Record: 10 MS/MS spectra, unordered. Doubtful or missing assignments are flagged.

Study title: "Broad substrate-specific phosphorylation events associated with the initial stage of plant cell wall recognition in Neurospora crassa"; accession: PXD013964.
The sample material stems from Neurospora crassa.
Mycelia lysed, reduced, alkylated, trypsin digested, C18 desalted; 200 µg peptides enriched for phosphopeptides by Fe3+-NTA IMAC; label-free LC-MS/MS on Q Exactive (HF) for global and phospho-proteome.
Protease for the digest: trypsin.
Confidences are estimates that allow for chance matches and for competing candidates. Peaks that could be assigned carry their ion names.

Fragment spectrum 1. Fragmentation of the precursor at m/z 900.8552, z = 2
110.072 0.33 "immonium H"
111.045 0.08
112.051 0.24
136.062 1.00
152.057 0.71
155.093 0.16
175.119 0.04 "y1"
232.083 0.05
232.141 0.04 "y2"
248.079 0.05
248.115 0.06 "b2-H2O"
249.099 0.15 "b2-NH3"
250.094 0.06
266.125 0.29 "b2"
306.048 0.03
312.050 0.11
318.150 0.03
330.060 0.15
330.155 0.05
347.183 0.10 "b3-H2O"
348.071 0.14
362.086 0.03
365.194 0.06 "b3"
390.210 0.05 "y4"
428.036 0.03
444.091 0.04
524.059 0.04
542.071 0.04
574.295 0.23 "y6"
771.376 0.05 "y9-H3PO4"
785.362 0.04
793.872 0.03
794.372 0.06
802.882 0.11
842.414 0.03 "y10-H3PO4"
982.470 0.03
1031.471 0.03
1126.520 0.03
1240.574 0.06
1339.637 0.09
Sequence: HQVNGS[Phospho]ASAGAS[Phospho]PSGTGR
Estimated confidence: weak
Not ruled out: HQVNGSAS[Phospho]AGAS[Phospho]PSGTGR, weak
These differ only in where the modification sits.
Taxon: Neurospora crassa | Observed mass: 1799.696 Da

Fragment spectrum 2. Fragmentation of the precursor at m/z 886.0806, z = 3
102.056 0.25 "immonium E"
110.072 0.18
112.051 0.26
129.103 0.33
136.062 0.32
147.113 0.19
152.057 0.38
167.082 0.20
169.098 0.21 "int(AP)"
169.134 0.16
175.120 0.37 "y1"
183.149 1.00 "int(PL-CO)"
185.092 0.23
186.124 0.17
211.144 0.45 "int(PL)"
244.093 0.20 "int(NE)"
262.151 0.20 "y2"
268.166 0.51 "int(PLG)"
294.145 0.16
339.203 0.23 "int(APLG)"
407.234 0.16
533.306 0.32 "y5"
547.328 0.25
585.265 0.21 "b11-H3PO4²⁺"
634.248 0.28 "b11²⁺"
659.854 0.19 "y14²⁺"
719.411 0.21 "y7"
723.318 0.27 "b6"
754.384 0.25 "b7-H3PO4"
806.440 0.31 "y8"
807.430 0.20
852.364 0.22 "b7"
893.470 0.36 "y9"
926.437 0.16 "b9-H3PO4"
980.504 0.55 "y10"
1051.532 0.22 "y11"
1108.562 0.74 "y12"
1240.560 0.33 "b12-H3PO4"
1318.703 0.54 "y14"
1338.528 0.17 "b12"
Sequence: RVSS[Phospho]NVEGDNEAPLGASSSSVSALSR
Estimated confidence: weak
Not ruled out: RVS[Phospho]SNVEGDNEAPLGASSSSVSALSR, weak
These differ only in where the modification sits.
Taxon: Neurospora crassa | Observed mass: 2655.220 Da

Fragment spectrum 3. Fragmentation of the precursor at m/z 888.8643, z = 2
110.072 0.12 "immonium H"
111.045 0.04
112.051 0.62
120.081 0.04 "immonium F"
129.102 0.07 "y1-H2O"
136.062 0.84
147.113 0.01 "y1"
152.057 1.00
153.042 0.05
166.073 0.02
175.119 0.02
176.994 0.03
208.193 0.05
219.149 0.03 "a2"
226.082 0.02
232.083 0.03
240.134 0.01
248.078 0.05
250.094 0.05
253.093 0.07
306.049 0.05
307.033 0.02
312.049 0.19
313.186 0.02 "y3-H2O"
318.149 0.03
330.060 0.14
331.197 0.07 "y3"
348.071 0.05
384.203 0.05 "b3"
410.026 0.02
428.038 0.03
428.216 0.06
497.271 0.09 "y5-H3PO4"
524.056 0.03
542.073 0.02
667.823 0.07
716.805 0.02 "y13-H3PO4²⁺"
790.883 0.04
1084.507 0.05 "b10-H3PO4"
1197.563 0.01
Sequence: FVHDSSEKAT[Phospho]PS[Phospho]PSK
Estimated confidence: weak
Not ruled out: FVHDS[Phospho]SEKATPS[Phospho]PSK, very weak; FVHDSS[Phospho]EKATPS[Phospho]PSK, very weak
These differ only in where the modification sits.
Taxon: Neurospora crassa | Observed mass: 1775.714 Da

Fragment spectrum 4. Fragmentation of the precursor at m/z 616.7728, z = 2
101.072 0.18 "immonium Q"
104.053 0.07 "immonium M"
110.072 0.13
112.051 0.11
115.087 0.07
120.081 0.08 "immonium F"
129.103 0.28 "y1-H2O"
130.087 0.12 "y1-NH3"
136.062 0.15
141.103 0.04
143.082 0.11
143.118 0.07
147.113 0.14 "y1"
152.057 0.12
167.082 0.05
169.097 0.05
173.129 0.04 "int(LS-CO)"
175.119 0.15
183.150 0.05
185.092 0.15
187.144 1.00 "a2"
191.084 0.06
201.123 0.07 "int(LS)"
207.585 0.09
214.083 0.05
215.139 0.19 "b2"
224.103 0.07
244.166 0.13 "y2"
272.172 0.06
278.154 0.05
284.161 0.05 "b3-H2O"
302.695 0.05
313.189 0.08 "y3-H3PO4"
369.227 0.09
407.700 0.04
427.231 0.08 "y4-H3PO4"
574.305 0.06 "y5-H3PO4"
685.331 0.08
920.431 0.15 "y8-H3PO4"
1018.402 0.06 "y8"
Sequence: TLSMQFNS[Phospho]PK
Estimated confidence: very strong
Formula: C50H82N13O19PS | Cleavages seen: 3 of 9 | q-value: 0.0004 | Taxon: Neurospora crassa | Observed mass: 1231.531 Da

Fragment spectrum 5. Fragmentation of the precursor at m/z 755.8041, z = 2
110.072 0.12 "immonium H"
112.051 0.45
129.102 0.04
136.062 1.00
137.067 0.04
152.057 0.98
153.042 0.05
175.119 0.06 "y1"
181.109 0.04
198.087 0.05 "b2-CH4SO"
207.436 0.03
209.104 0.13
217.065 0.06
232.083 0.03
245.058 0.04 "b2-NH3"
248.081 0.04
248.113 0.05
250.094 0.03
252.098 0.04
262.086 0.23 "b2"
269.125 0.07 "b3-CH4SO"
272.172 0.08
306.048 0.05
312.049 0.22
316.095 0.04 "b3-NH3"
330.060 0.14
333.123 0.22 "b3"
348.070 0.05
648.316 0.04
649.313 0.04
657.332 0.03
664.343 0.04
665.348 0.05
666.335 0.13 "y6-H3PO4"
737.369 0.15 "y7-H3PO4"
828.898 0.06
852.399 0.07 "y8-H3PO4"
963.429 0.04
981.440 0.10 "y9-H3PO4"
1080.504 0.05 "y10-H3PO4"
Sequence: M[Oxidation]NAVEDAPTSHS[Phospho]R
Estimated confidence: very weak
Not ruled out: M[Oxidation]NAVEDAPTS[Phospho]HSR, very weak; M[Oxidation]NAVEDAPT[Phospho]SHSR, very weak
These differ only in where the modification sits.
Taxon: Neurospora crassa | Observed mass: 1509.594 Da

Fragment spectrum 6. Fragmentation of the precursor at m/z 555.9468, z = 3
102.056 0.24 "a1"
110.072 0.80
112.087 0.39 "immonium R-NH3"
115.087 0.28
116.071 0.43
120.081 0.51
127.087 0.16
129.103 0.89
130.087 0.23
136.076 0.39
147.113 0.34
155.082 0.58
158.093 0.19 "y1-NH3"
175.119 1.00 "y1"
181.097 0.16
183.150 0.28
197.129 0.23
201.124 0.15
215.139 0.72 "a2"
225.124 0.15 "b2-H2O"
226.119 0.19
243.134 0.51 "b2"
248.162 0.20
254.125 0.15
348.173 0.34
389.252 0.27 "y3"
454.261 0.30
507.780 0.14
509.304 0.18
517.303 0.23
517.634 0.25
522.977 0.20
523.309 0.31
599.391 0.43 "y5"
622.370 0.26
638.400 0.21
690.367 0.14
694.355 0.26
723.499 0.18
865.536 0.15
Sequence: ELIPGMGSTT[Phospho]PITIR
Estimated confidence: weak
Not ruled out: ELIPGMGS[Phospho]TTPITIR, very weak; ELIPGMGST[Phospho]TPITIR, very weak
These differ only in where the modification sits.
Taxon: Neurospora crassa | Observed mass: 1664.819 Da

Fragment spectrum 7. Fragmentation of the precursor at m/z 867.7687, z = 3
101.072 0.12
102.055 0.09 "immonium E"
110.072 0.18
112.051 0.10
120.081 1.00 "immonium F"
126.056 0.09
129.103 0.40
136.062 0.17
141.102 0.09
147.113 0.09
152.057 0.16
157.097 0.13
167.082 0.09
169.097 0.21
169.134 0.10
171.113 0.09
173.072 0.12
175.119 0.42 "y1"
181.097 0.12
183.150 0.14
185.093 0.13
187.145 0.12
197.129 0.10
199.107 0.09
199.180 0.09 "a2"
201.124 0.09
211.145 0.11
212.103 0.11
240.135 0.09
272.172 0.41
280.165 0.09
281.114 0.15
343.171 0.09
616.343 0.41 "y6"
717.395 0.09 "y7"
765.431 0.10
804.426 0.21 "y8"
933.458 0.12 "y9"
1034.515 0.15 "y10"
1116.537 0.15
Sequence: LLSNFLGGST[Phospho]PSVTLTESTPSGSIR
Estimated confidence: very weak
Not ruled out: LLSNFLGGSTPSVT[Phospho]LTESTPSGSIR, very weak; LLS[Phospho]NFLGGSTPSVTLTESTPSGSIR, very weak; LLSNFLGGSTPS[Phospho]VTLTESTPSGSIR, very weak
These differ only in where the modification sits.
Observed mass: 2600.284 Da

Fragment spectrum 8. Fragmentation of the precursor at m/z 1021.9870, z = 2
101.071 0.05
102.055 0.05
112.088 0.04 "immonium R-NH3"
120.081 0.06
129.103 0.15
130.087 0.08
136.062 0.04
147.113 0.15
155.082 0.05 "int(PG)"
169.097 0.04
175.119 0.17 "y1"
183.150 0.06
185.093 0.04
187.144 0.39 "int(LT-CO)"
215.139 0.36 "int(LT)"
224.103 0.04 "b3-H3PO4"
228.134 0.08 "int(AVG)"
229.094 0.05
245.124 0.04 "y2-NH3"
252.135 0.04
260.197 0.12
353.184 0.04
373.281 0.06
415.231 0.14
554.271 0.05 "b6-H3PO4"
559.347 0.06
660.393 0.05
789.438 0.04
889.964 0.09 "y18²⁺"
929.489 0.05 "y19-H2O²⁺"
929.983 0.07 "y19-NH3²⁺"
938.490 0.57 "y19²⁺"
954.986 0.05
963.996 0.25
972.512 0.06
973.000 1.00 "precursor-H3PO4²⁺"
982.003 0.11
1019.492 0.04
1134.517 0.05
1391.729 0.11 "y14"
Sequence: S[Phospho]PGSSRPGYNTAVGLTGVSR
Estimated confidence: strong
Formula: C82H136N27O32P | Cleavages seen: 4 of 19 | Taxon: Neurospora crassa | Observed mass: 2041.959 Da

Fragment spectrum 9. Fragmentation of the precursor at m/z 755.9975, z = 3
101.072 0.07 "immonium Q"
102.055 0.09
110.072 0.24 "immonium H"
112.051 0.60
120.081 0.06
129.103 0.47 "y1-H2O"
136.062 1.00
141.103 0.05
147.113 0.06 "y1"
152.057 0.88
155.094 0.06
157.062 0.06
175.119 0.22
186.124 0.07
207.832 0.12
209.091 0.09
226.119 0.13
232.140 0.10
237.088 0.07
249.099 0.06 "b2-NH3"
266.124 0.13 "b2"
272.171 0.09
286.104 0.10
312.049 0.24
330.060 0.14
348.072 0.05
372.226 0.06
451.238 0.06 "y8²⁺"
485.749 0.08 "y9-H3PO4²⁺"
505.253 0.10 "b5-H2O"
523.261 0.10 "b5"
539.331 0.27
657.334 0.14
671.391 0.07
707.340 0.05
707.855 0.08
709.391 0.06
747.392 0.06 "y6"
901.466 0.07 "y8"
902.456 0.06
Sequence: HQASVPAQT[Phospho]PTS[Phospho]PGQAMNRK
Estimated confidence: moderate
Not ruled out: HQASVPAQTPT[Phospho]S[Phospho]PGQAMNRK, very weak
These differ only in where the modification sits.
Taxon: Neurospora crassa | Observed mass: 2264.971 Da

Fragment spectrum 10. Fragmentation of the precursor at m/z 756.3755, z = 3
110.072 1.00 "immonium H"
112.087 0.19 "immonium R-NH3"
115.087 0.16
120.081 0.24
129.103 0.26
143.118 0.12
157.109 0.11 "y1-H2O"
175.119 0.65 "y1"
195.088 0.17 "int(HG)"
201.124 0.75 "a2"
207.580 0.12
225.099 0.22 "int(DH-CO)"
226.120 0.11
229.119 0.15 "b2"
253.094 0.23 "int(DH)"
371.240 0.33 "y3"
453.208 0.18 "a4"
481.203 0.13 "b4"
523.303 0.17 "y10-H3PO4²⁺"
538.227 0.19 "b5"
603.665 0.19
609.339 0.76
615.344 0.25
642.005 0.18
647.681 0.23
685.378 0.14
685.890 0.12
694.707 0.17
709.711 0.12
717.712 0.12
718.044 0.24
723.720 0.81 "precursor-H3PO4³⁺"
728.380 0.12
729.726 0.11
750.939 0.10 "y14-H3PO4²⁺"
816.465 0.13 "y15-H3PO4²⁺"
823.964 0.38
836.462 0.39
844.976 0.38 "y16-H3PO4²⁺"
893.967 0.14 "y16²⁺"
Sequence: DIDHGMISVRPPSRPAS[Phospho]PVR
Estimated confidence: moderate
Not ruled out: DIDHGMISVRPPS[Phospho]RPASPVR, very weak
These differ only in where the modification sits.
Taxon: Neurospora crassa | Observed mass: 2266.105 Da